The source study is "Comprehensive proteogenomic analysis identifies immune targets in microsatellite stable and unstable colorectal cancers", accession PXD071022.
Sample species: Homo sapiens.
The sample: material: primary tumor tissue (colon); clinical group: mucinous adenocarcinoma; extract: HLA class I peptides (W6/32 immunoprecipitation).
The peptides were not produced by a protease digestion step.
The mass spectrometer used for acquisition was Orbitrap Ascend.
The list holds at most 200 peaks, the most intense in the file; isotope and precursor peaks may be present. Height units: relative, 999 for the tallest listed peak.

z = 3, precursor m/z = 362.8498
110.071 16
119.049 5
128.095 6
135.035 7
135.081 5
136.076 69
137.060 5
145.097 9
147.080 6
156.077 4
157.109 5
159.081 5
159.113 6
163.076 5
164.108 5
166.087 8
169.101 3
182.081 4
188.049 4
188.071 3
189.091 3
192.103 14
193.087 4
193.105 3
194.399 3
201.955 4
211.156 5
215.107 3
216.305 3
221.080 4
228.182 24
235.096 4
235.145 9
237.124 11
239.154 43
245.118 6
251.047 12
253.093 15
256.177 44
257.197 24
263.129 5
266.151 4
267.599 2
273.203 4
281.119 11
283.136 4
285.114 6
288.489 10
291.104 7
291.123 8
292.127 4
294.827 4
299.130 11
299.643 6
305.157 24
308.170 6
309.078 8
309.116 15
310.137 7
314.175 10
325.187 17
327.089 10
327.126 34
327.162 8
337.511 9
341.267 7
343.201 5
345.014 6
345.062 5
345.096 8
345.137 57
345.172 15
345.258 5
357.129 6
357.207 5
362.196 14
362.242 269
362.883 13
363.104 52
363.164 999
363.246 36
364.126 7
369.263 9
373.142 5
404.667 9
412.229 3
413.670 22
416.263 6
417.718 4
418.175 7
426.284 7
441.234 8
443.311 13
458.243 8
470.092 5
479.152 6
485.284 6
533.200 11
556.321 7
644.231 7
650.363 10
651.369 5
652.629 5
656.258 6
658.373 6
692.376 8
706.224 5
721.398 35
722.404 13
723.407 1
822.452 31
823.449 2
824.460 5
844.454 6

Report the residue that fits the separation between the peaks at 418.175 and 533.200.
Difference 115.025, in line with aspartate (D) (residue mass 115.027).

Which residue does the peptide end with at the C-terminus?
Phenylalanine, symbol F.

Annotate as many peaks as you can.
y1: 166.087
y3: 418.175
y4: 533.200
b2: 256.177
b3: 369.263
b4: 426.284
y5-NH3: 644.231
b2-NH3: 239.154
a2: 228.182
a3: 341.267
H immonium: 110.071

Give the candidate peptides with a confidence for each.
  RVIGQDHDF	99%